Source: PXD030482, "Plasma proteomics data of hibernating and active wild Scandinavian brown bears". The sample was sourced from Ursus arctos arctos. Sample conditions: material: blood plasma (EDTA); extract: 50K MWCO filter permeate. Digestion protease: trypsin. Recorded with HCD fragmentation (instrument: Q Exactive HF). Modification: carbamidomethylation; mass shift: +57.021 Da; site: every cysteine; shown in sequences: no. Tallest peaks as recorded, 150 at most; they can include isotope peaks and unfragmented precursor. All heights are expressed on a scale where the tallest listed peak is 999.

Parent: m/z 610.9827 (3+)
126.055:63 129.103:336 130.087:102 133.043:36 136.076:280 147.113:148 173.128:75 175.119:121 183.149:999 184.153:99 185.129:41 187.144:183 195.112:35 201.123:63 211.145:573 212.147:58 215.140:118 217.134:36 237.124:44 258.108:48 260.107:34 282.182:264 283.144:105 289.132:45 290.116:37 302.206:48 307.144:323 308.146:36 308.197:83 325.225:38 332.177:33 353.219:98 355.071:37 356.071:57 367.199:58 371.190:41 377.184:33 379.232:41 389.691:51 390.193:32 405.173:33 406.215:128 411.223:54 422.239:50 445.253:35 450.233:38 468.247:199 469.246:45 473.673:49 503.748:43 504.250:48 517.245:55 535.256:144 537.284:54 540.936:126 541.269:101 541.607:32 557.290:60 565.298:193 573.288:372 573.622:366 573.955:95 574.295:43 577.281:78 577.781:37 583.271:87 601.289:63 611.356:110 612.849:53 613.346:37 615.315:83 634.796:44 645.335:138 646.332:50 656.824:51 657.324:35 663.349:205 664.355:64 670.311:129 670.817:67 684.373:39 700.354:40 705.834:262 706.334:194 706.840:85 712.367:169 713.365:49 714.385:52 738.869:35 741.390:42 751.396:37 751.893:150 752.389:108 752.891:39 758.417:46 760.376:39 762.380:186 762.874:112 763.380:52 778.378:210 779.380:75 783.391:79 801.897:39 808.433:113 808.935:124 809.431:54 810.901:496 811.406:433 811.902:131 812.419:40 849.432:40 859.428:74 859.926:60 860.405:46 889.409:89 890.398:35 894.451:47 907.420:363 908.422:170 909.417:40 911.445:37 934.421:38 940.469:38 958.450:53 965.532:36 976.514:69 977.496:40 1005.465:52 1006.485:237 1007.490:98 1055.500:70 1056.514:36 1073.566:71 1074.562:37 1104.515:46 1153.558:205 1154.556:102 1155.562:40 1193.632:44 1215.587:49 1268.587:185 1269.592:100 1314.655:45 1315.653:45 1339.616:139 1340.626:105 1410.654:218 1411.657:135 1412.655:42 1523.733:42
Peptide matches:
1. LPPLAADFVEDKEVCK (99%)
Molecular formula: C82H131N19O26S
Precursor mass error: +1.6 ppm
Observed mass: 1829.926 Da
Specificity: one end was not made by the enzyme
Fragment annotation: 129.103 -> y1-H2O; 130.087 -> y1-NH3; 133.043 -> C(cam) immonium; 147.113 -> y1; 183.149 -> a2; 184.153 -> a2 M+1; 185.129 -> int(LA); 195.112 -> int(PP); 211.145 -> b2; 212.147 -> b2 M+1; 258.108 -> int(AAD); 260.107 -> int(VC); 282.182 -> int(PLA); 289.132 -> y2-H2O; 290.116 -> y2-NH3; 307.144 -> y2; 308.146 -> y2 M+1; 308.197 -> b3; 332.177 -> y5++; 353.219 -> int(PLAA); 371.190 -> int(LAAD); 379.232 -> int(PPLA); 389.691 -> y6++; 390.193 -> y6++ M+1; 406.215 -> y3; 468.247 -> int(PLAAD); 469.246 -> int(PLAAD) M+1; 503.748 -> y8++; 504.250 -> y8++ M+1; 517.245 -> y4-H2O; 535.256 -> y4; 540.936 -> y14+++; 541.269 -> y14+++ M+1; 541.607 -> y14+++ M+2; 565.298 -> int(PPLAAD); 573.288 -> y15+++; 573.622 -> y15+++ M+1; 573.955 -> y15+++ M+2; 574.295 -> y15+++ M+3; 577.281 -> y9++; 577.781 -> y9++ M+1; 615.315 -> int(PLAADF); 634.796 -> y10++; 645.335 -> y5-H2O; 663.349 -> y5; 664.355 -> y5 M+1; 670.311 -> y11++; 670.817 -> y11++ M+1; 705.834 -> y12++; 706.334 -> y12++ M+1; 706.840 -> y12++ M+2; 762.380 -> y13++; 778.378 -> y6; 779.380 -> y6 M+1; 801.897 -> y14-H2O++; 810.901 -> y14++; 811.406 -> y14++ M+1; 811.902 -> y14++ M+2; 859.428 -> y15++; 859.926 -> y15++ M+1; 889.409 -> y7-H2O; 890.398 -> y7-NH3; 907.420 -> y7; 908.422 -> y7 M+1; 1006.485 -> y8; 1007.490 -> y8 M+1; 1153.558 -> y9; 1154.556 -> y9 M+1; 1155.562 -> y9 M+2; 1268.587 -> y10; 1269.592 -> y10 M+1; 1339.616 -> y11; 1340.626 -> y11 M+1; 1410.654 -> y12; 1411.657 -> y12 M+1; 1412.655 -> y12 M+2; 1523.733 -> y13